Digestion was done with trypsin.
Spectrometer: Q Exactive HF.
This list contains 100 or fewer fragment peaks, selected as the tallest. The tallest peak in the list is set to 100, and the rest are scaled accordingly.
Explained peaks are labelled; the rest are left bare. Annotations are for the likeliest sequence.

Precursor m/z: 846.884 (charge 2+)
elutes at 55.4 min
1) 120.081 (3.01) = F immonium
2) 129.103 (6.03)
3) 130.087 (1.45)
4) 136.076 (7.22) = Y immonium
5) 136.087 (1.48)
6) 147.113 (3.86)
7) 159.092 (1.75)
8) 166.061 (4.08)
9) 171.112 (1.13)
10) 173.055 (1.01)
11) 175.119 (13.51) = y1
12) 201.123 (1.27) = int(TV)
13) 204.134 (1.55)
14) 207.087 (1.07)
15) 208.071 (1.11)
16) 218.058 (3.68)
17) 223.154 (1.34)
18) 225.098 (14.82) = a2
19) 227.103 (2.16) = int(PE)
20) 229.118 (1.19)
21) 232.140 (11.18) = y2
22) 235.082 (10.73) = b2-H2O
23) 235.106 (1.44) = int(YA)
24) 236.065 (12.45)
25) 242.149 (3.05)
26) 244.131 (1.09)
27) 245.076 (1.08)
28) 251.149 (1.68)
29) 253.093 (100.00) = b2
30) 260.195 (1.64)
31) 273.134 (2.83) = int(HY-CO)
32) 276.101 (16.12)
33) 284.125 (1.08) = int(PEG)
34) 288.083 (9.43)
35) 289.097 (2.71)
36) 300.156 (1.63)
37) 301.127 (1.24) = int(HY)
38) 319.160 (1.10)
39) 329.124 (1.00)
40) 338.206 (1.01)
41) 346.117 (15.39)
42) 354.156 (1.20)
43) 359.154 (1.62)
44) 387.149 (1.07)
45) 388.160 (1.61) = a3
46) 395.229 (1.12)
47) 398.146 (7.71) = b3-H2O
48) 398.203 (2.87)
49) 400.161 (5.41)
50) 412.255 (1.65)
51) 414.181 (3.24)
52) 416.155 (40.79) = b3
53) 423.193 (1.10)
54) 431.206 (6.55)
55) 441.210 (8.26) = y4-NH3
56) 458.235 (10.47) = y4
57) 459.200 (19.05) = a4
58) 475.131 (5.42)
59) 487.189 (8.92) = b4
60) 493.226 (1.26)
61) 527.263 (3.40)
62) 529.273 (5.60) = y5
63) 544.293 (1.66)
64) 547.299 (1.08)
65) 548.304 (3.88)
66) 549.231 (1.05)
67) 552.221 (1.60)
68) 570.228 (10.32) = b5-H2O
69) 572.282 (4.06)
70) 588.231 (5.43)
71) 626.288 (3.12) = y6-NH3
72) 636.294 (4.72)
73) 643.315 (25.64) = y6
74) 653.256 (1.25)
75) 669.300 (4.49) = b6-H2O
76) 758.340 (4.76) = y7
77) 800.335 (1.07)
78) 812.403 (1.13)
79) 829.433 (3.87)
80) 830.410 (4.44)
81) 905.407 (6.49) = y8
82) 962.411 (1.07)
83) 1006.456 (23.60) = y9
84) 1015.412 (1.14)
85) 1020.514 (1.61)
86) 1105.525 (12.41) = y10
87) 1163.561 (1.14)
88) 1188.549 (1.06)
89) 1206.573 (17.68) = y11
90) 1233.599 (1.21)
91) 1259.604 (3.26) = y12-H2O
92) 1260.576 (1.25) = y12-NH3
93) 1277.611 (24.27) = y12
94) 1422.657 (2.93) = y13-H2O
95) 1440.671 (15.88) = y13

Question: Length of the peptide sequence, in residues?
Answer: Its length is 15 residues.

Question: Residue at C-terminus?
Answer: The residue is arginine (R).

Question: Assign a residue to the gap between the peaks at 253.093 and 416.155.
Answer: The separation is 163.062, consistent with tyrosine (Y) at residue mass 163.063.

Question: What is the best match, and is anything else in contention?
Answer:
- DHYATVTFDNAPEGR (near certain)